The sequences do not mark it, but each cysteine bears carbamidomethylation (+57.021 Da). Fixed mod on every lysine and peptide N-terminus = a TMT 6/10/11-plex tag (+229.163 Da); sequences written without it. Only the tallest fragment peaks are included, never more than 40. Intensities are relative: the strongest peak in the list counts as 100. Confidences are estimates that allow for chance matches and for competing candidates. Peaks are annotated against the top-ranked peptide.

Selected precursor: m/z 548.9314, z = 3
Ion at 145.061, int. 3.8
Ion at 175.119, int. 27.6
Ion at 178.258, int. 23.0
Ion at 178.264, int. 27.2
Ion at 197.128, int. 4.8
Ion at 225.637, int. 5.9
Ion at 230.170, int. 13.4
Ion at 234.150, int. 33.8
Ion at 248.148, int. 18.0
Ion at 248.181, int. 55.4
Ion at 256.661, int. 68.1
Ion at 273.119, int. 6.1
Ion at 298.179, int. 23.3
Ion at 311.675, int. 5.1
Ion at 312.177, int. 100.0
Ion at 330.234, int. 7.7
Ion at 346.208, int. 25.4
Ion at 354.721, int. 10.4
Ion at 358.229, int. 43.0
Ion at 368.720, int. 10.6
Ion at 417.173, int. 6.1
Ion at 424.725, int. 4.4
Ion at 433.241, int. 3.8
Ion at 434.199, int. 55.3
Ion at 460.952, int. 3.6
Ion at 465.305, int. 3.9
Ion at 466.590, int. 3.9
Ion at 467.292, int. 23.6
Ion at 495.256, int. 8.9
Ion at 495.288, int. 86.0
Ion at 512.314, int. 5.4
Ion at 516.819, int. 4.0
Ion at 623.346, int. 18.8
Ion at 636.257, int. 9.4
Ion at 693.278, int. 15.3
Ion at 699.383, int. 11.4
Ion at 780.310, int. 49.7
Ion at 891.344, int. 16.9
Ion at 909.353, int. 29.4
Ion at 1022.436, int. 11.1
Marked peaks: 145.06 is internal SG, 175.12 is y1, 230.17 is intact tag, 248.15 is b2(2+), 273.12 is y2-17, 312.18 is b3(2+), 330.23 is a1, 358.23 is b1, 368.72 is b4(2+), 417.17 is y4-17, 424.73 is b5-17(2+), 433.24 is b5(2+), 434.20 is y4, 467.29 is a2, 495.29 is b2, 623.35 is b3, 636.26 is y6, 693.28 is y7, 780.31 is y8, 891.34 is y9-18, 909.35 is y9, 1022.44 is y10
Top candidate: QHQLESGSDGSDR
Match confidence: high
Mods: only the fixed ones | Elemental formula: C62[13C]4H106N21[15N]O27 | Theoretical neutral mass: 1643.7702 Da | Mass error: +1.3 ppm | Matched intensity: 63% | Residues the ladder does not order: S8-D9, G10-D12

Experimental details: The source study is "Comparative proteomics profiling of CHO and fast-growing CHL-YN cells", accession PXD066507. The sample material stems from Cricetulus griseus. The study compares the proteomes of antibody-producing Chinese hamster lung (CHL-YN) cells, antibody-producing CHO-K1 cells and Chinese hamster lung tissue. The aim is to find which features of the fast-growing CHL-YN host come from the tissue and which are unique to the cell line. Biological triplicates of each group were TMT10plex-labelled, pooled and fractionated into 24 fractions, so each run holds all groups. The sample: tmt channels: CHO-K1-IgG cells, CHL-YN-IgG cells, lung tissue (triplicates); fraction: 12. The proteins underwent trypsin digestion. Which instrument and fragmentation? Orbitrap Fusion Lumos and HCD.